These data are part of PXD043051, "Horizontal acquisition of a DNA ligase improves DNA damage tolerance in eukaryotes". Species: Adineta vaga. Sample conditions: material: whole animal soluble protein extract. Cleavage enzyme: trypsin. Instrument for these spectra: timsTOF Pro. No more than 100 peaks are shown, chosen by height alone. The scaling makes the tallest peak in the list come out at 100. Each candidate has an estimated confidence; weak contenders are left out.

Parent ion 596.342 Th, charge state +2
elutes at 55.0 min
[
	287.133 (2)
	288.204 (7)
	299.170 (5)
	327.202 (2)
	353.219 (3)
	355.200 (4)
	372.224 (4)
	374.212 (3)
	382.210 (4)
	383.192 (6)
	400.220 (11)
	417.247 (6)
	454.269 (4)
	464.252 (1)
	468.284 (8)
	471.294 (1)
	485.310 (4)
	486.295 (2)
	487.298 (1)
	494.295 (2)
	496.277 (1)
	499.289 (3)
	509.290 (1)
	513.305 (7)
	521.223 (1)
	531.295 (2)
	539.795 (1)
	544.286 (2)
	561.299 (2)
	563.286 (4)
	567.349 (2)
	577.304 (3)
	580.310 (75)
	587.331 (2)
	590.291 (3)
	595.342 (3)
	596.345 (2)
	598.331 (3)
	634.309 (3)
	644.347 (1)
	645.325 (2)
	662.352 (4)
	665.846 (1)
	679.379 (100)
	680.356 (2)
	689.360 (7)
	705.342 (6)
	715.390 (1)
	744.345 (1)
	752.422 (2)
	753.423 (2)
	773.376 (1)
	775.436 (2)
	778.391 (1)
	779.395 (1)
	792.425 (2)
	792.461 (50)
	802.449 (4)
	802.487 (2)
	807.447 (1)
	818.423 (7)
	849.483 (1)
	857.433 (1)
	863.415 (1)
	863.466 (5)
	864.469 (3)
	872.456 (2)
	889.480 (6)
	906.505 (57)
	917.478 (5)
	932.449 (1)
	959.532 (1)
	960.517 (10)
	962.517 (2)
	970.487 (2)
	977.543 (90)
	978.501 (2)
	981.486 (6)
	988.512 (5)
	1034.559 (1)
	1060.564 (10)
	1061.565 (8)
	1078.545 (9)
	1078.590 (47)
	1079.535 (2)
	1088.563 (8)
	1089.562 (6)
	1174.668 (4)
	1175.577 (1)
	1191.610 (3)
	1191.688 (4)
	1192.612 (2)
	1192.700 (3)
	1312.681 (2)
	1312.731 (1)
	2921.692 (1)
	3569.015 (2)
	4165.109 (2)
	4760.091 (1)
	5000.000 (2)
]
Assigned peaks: 288.204 y2, 417.247 y3, 580.310 y4, 679.379 y5, 792.461 y6, 906.505 y7, 977.543 y8, 1078.590 y9, 539.795 y9(2+), 400.220 b4, 513.305 b5, 775.436 b7, 563.286 y4-NH3, 662.352 y5-NH3, 889.480 y7-NH3, 959.532 y8-H2O, 960.517 y8-NH3, 382.210 b4-H2O, 383.192 b4-NH3, 496.277 b5-NH3, 372.224 a4, 485.310 a5, 587.331 precursor-H2O(2+), 596.345 precursor(2+), 287.133 int. TAN, 299.170 int. ANL, 327.202 int. NLV
First choice: ITANLVYELR
Estimated probability: 0.99
Alternatives: none in contention
PTMs: none; Elemental formula: C54H90N14O16; Cleavages seen: 8 of 9